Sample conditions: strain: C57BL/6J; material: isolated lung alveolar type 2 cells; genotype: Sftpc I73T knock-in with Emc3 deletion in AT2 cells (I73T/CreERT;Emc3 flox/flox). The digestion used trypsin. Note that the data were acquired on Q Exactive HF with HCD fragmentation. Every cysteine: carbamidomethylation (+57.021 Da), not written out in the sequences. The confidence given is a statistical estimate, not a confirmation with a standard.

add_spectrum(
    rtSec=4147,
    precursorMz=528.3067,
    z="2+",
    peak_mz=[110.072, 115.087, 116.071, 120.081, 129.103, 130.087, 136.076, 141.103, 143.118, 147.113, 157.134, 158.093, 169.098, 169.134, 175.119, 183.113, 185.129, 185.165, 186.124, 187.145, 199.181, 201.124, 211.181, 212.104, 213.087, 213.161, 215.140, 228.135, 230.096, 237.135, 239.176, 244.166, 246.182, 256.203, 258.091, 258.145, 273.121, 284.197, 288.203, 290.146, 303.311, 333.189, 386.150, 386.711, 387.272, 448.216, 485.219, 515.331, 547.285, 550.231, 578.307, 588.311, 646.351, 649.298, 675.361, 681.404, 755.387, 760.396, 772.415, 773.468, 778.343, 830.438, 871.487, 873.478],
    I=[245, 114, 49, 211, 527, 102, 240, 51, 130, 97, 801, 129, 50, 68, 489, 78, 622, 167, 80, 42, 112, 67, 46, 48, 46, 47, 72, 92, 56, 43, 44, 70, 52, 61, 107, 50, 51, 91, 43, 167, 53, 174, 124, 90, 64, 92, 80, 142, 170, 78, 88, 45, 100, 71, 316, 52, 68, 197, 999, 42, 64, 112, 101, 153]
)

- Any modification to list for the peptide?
  No modifications to list.

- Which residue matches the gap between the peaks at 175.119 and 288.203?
  The spacing of 113.084 matches leucine or isoleucine (L/I), whose residue mass is 113.084.

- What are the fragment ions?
  175.119,y(1) +R
288.203,y(2) +L
387.272,y(3) +V
515.331,y(4) +Q
675.361,y(5) +C
772.415,y(6) +P
386.711,y(6)++
871.487,y(7) +V
185.129,b(2) +AL
284.197,b(3) +V
158.093,y(1)-NH3
755.387,y(6)-NH3
157.134,a(2)
256.203,a(3)
185.165,int LV-CO
213.161,int LV
228.135,int QV
230.096,int PC-CO
258.091,int PC
386.150,int PCQ
485.219,int VPCQ

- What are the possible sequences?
  1. ALVPCQVLR, 0.99

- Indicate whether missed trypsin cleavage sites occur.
  No.